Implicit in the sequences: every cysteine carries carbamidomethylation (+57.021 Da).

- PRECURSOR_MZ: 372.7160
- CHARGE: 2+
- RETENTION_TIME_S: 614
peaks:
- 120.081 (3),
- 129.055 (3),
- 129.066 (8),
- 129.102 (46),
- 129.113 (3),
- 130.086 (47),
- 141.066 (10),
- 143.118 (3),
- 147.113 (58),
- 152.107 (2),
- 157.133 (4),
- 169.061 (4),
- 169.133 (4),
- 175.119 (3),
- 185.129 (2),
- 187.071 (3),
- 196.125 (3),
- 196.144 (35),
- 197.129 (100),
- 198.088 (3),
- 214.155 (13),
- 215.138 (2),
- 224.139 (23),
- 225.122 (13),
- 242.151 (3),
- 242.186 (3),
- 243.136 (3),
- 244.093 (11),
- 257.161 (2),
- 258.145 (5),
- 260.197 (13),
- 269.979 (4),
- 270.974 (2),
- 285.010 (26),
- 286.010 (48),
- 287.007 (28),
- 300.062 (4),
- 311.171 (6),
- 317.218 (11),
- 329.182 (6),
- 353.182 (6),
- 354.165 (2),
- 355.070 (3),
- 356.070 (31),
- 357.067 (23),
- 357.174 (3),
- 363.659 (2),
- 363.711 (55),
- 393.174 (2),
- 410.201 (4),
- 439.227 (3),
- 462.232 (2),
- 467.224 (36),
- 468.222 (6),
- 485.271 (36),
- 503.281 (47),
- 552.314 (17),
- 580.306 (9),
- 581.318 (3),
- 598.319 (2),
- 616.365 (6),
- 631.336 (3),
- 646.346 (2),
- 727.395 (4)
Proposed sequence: QLEGGLK - confident, 99%
Modifications: none
Chemical formula: C32H57N9O11
Monoisotopic mass: 743.4178 Da
Bond coverage: 5 of 6
Source protein: Alpha-2-macroglobulin (A2M, P01023)
Position in protein: 182-188
Precursor neutral mass: 743.417 Da
Fragment matches: y1-H2O 129.10; y1-NH3 130.09; y1 147.11; internal-EG-H2O 169.06; internal-EG 187.07; a2 214.16; b2-H2O 224.14; b2-NH3 225.12; b2 242.15; y2-H2O 242.19; y5-H2O++ 243.14; internal-EGG 244.09; y2 260.20; y3 317.22; b3-H2O 353.18; b3-NH3 354.17; internal-LEGG 357.17; prec-H2O++ 363.71; b4-H2O 410.20; b5-H2O 467.22; y5-H2O 485.27; y5 503.28; b6-H2O 580.31; b6 598.32; y6 616.37

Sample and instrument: The sample was taken from Homo sapiens. Conditions of this sample: material: serum; clinical group: HLA-conferred type 1 diabetes risk; time: time of delivery. Protein cleavage by trypsin. The instrument was Q Exactive HF, and the fragmentation method was HCD.